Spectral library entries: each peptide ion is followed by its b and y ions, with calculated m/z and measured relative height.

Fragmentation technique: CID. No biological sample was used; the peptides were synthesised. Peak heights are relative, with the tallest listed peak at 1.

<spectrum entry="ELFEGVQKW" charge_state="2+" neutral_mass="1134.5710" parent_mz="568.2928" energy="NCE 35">
<peak_mz>205.10 243.13 333.19 373.70 390.20 447.23 461.25 466.25 503.77 519.24 560.32 576.27 617.34 675.33 746.38 803.39 893.45 931.49</peak_mz>
<rel>0.350 0.130 0.700 0.100 0.060 0.400 0.730 0.040 0.020 0.100 0.040 0.020 1.000 0.210 0.480 0.280 0.480 0.660</rel>
<label>"y1" "b2" "y2" "y6^2" "b3" "y7^2" "y3" "b8^2" "y8^2" "b4" "y4" "b5" "y5" "b6" "y6" "b7" "y7" "b8"</label>
</spectrum>

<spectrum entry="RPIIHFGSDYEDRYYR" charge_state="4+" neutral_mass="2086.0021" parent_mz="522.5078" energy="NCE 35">
<peak_mz>175.12 254.16 309.20 329.18 338.18 355.50 367.25 382.73 386.69 393.84 411.24 439.22 451.21 454.76 477.56 480.33 490.88 501.25 512.27 532.74 536.57 574.26 590.26 593.80 611.96 617.39 633.77 638.30 644.31 657.35 658.33 662.28 715.84 735.82 764.46 793.89 804.35 860.89 965.96 1023.54</peak_mz>
<rel>0.040 0.030 0.525 0.354 0.010 0.020 0.071 0.202 0.778 0.010 0.111 0.010 0.040 0.030 0.040 0.616 0.222 0.111 0.364 0.394 0.222 0.040 0.071 0.040 0.040 0.455 0.273 0.040 0.212 0.061 0.394 0.959 0.101 1.000 0.020 0.010 0.091 0.020 0.020 0.010</rel>
<label>"y1" "b2" "b5^2" "y4^2" "y2" "y7^3" "b3" "b6^2" "y5^2" "y8^3" "b7^2" "b11^3" "y6^2" "b8^2" "b12^3" "b4" "y11^3" "y3" "b9^2" "y7^2" "y12^3" "y13^3" "y8^2" "b10^2" "y14^3" "b5" "y9^2" "b15^3" "y15^3" "y4" "b11^2" "y10^2" "b12^2" "y11^2" "b6" "b13^2" "y12^2" "y13^2" "y15^2" "b9"</label>
</spectrum>

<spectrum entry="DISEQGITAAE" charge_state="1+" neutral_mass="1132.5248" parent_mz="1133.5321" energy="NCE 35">
<peak_mz>561.29 573.25 630.27 689.35 743.36 818.39 844.40 905.42 915.44 986.48</peak_mz>
<rel>0.040 0.020 0.040 0.070 0.280 0.040 0.190 0.090 0.770 1.000</rel>
<label>"y6" "b5" "b6" "y7" "b7" "y8" "b8" "y9" "b9" "b10"</label>
</spectrum>

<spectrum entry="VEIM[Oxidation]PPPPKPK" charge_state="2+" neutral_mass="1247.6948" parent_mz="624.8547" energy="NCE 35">
<peak_mz>229.12 244.17 332.21 342.20 372.26 380.74 454.26 469.31 489.24 510.80 551.80 566.37 575.32 586.29 663.42 760.47 907.51 1005.54 1020.59 1102.60</peak_mz>
<rel>0.070 0.060 0.020 0.080 0.030 0.090 0.100 0.020 0.200 0.170 0.010 0.070 0.040 0.020 0.080 1.000 0.070 0.050 0.030 0.020</rel>
<label>"b2" "y2" "y6^2" "b3" "y3" "y7^2" "y8^2" "y4" "b4" "y9^2" "b10^2" "y5" "y10^2" "b5" "y6" "y7" "y8" "b9" "y9" "b10"</label>
</spectrum>

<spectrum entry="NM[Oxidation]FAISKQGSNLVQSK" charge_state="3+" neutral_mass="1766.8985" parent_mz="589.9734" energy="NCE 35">
<peak_mz>262.09 344.70 362.20 409.15 461.27 468.73 480.19 480.76 497.24 544.81 574.36 644.86 654.32 680.31 688.40 753.92 775.43 811.40 827.44 832.45 960.51</peak_mz>
<rel>0.125 0.018 0.036 0.071 0.089 0.036 0.089 0.036 0.036 0.089 0.054 0.196 0.054 0.232 0.036 1.000 0.036 0.018 0.018 0.125 0.054</rel>
<label>"b2" "y6^2" "y3" "b3" "y4" "b8^2" "b4" "y9^2" "b9^2" "y10^2" "y5" "y12^2" "b12^2" "b6" "y6" "y14^2" "y7" "b15^2" "y15^2" "y8" "y9"</label>
</spectrum>

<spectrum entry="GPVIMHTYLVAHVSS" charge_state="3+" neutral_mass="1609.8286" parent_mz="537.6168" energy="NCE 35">
<peak_mz>155.08 193.08 254.15 292.15 300.16 356.70 367.23 368.69 429.21 438.23 450.23 488.76 498.27 500.25 506.77 556.30 557.29 591.82 599.31 622.81 635.33 660.35 679.35 709.88 712.40 728.88 736.38 753.40 777.41 875.46 899.44 976.51 1012.53</peak_mz>
<rel>0.020 0.030 0.130 0.020 0.070 0.070 0.080 0.030 0.170 0.040 0.210 0.070 0.100 0.390 0.350 0.150 0.140 0.020 0.350 0.560 0.060 0.140 1.000 0.270 0.300 0.930 0.030 0.450 0.010 0.030 0.080 0.030 0.050</rel>
<label>"b2" "y2" "b3" "y3" "y6^2" "y7^2" "b4" "b7^2" "y4" "y8^2" "b8^2" "y9^2" "b5" "y5" "b9^2" "b10^2" "y10^2" "b11^2" "y6" "y11^2" "b6" "b12^2" "y12^2" "b13^2" "y7" "y13^2" "b7" "b14^2" "y14^2" "y8" "b8" "y9" "b9"</label>
</spectrum>

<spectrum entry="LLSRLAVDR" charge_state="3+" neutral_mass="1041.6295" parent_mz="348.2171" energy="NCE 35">
<peak_mz>227.18 327.72 389.21 408.74 465.28 470.31</peak_mz>
<rel>0.090 0.020 0.030 1.000 0.300 0.020</rel>
<label>"b2" "b6^2" "y3" "y7^2" "y8^2" "b4"</label>
</spectrum>

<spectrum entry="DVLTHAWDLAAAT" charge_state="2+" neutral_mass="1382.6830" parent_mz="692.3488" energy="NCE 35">
<peak_mz>262.14 333.18 561.29 597.30 632.82 823.41 938.44 1051.52 1122.56 1193.59</peak_mz>
<rel>0.021 0.043 0.128 1.000 0.894 0.064 0.043 0.170 0.234 0.192</rel>
<label>"y3" "y4" "y6" "b11^2" "b12^2" "b7" "b8" "b9" "b10" "b11"</label>
</spectrum>

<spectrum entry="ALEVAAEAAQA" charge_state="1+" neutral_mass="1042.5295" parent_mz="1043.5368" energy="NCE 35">
<peak_mz>484.28 555.31 560.27 631.30 684.36 730.37 755.39 826.43 859.42 954.49 972.50</peak_mz>
<rel>0.020 0.080 0.020 0.030 0.140 0.020 0.380 0.830 0.030 1.000 0.080</rel>
<label>"b5" "b6" "y6" "y7" "b7" "y8" "b8" "b9" "y9" "b10" "y10"</label>
</spectrum>

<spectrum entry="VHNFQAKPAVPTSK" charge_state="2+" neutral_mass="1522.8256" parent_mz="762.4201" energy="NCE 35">
<peak_mz>234.14 237.13 335.19 351.18 414.25 432.25 461.75 497.27 498.25 513.80 531.31 546.80 587.33 595.33 602.35 626.30 644.36 645.85 689.37 697.34 699.40 712.89 825.44 827.50 898.54 922.49 993.53 1026.59 1092.59 1173.66 1189.65 1287.71 1290.70 1377.73</peak_mz>
<rel>0.040 0.120 0.030 0.080 0.150 0.600 0.020 0.010 0.100 0.010 0.050 0.030 0.040 0.030 0.030 0.200 0.440 0.050 0.100 0.310 0.620 0.390 0.250 0.180 0.210 0.010 0.050 0.140 1.000 0.160 0.020 0.260 0.040 0.020</rel>
<label>"y2" "b2" "y3" "b3" "y8^2" "y4" "b8^2" "b9^2" "b4" "y10^2" "y5" "b10^2" "y11^2" "b11^2" "y6" "b5" "y12^2" "b12^2" "b13^2" "b6" "y7" "y13^2" "b7" "y8" "y9" "b8" "b9" "y10" "b10" "y11" "b11" "y12" "b12" "b13"</label>
</spectrum>

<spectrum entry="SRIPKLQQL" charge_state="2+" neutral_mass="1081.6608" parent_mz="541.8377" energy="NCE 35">
<peak_mz>227.64 244.14 260.16 348.23 357.22 388.22 412.26 420.27 454.28 476.29 498.32 501.30 582.37 629.40 695.46 726.45 823.51 839.53 951.57</peak_mz>
<rel>0.169 0.354 0.154 0.108 0.446 0.062 0.108 0.062 0.123 1.000 0.154 0.077 0.338 0.046 0.431 0.308 0.708 0.200 0.031</rel>
<label>"b4^2" "b2" "y2" "b6^2" "b3" "y3" "b7^2" "y7^2" "b4" "b8^2" "y8^2" "y4" "b5" "y5" "b6" "y6" "b7" "y7" "b8"</label>
</spectrum>